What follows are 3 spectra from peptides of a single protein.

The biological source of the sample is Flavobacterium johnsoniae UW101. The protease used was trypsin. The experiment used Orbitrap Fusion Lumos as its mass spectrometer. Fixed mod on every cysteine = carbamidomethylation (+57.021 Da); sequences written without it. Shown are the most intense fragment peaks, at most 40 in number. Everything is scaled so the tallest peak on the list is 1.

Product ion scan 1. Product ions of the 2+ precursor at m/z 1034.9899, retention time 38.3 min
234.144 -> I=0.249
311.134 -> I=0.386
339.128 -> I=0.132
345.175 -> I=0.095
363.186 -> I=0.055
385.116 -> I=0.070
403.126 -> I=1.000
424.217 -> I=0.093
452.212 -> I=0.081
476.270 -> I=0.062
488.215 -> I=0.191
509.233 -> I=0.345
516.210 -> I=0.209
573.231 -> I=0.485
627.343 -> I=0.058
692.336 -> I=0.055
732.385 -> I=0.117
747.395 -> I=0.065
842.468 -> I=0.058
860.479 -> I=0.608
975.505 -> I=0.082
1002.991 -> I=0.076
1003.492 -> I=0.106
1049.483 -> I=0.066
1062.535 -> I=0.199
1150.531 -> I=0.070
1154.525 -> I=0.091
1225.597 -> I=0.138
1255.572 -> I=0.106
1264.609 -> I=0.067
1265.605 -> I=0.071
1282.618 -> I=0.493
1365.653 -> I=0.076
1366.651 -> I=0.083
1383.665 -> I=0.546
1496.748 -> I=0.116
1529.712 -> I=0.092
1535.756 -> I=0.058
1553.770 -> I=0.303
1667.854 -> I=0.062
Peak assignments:
y2	234.14
b4-CH4SO	339.13
y3-H2O	345.18
y3	363.19
b4-H2O	385.12
b4	403.13
b5-CH4SO	452.21
y4	476.27
a5	488.22
b6-CH4SO	509.23
b5	516.21
b6	573.23
y12^2	692.34
y6	747.40
y7-H2O	842.47
y7	860.48
y8	975.51
p-CH4SO^2	1002.99
p-CH4SO^2 isotope	1003.49
y9	1062.54
y10	1225.60
y11-H2O	1264.61
y11-H2O isotope	1265.61
y11	1282.62
y12-H2O	1365.65
y12-NH3	1366.65
y12	1383.67
y13	1496.75
b15-CH4SO	1529.71
y14-H2O	1535.76
y14	1553.77
Best hit: [Gln->pyro-Glu]-QSGM[Oxidation]LGLTGYSDLRDIESK (confidence 0.99)

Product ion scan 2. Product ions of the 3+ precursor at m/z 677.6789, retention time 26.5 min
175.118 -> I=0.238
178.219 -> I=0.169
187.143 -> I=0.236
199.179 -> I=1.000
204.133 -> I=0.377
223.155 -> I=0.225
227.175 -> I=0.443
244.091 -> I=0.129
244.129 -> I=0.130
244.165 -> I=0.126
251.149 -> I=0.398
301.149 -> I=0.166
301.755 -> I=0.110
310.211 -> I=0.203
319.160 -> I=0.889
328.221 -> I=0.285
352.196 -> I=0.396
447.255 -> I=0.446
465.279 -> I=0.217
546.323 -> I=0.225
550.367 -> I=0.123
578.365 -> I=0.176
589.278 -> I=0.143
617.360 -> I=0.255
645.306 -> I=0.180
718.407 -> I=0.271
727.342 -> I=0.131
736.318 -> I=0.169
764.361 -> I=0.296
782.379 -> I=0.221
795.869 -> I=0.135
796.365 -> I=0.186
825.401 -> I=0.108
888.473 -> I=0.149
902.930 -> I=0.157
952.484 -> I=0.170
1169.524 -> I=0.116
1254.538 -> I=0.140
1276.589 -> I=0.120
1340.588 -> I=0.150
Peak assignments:
a2	199.18
y2	204.13
internal IH-CO	223.16
b2	227.18
internal KD	244.13
internal IH	251.15
y3-H2O	301.15
b3-H2O	310.21
y3	319.16
b3	328.22
internal TIH	352.20
y4	447.26
internal ITIH	465.28
y5	546.32
a5	550.37
b5	578.37
y6	617.36
y7	718.41
y14^2	727.34
y15^2	795.87
y15^2 isotope	796.37
y9-CH4SO	888.47
y17^2	902.93
y11	1169.52
y13-CH4SO	1276.59
y13	1340.59
Best hit: IITIHLGNGCSM[Oxidation]TAVKDGK (confidence 0.99)

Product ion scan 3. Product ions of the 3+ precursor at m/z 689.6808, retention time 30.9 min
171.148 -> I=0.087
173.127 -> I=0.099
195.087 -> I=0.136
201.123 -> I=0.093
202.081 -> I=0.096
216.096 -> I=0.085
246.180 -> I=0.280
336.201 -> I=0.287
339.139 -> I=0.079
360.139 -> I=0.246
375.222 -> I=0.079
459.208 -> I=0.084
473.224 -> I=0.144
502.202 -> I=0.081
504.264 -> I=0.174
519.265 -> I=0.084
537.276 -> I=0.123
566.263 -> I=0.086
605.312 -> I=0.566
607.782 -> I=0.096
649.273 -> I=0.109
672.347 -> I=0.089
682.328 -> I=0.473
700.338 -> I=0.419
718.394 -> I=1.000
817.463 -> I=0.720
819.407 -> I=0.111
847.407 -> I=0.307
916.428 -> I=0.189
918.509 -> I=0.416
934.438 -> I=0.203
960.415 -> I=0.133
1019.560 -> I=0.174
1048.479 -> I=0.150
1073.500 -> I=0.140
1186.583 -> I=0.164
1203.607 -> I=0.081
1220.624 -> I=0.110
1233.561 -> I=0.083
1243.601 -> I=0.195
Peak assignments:
a2	171.15
internal TV-CO	173.13
internal HG	195.09
internal TV	201.12
internal SN	202.08
internal NT	216.10
y2	246.18
b3	336.20
internal HGGS	339.14
internal TEE	360.14
y3	375.22
internal TEEV	459.21
internal ITEE	473.22
y4	504.26
b6-H2O	519.27
b6	537.28
b11-H2O^2	566.26
y5	605.31
a7	672.35
b7-H2O	682.33
b7	700.34
y6	718.39
y7	817.46
a8	819.41
b8	847.41
b9-H2O	916.43
y8	918.51
b9	934.44
y9	1019.56
b10	1048.48
y11-NH3	1203.61
y11	1220.62
Best hit: VVHGGSYFSNTTVITEEVK (confidence 0.99)

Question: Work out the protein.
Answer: Acetate kinase (ackA, A5FE24).

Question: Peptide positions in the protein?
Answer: VVHGGSYFSNTTVITEEVK (91-109), IITIHLGNGCSMTAVKDGK (200-218), QSGMLGLTGYSDLRDIESK (267-285).

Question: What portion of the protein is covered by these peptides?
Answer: Covered: 57 of 394 residues = 14%.